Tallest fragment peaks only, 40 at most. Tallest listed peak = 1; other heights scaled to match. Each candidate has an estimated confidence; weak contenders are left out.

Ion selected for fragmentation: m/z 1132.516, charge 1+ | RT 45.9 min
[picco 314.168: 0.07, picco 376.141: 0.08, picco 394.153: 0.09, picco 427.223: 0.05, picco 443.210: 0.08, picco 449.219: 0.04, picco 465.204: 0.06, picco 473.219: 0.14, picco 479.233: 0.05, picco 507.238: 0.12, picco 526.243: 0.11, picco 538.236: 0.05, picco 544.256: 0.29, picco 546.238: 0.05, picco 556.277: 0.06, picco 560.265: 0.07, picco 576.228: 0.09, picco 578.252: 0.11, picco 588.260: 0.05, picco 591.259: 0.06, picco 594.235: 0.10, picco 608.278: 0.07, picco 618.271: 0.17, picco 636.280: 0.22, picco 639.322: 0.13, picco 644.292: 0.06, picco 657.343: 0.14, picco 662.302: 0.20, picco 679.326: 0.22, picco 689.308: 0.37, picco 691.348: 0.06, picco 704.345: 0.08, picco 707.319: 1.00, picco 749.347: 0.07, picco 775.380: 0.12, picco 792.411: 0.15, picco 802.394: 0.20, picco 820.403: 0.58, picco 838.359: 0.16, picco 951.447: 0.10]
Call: YTELEAIMY
Probability correct: 99%
Elemental formula: C52H77N9O17S
Calculated mass: 1131.5158 Da
Matched intensity: 61%
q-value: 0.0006
Source protein: Peroxisomal multifunctional enzyme type 2 (HSD17B4, P51659)
Location: 339-347
Measured neutral mass: 1131.509 Da
Assignments: b_6 707.319, b_7 820.403, b_6-18 689.308, a_6 679.326, b_5 636.280, b_7-18 802.394, b_5-18 618.271, a_7 792.411, internal-TELE 473.219, b_4 507.238, b_8 951.447, b_3 394.153, internal-ELEA 443.210, y_5-18 608.278, internal-LEA 314.168, y_4-18 479.233

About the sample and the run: Organism: Homo sapiens. Was there a digestion step? No, the peptides were measured without protease treatment. Run on Bruker Daltonics timsTOF series.